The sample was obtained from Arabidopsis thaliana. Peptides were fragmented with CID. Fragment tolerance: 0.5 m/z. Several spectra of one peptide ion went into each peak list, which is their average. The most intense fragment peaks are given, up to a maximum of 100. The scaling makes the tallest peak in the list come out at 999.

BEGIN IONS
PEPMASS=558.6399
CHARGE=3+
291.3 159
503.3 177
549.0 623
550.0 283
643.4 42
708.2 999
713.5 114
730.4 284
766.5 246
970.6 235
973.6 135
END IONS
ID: [+144.1021]-DGSVVQLTAVDNRR (toss-up, 60%)
Identified fragments:
708.2 → y13(2+)
549.0 → b10-H2O(2+)
730.4 → y6 or b6
503.3 → b4
713.5 → b6-NH3 or y6-NH3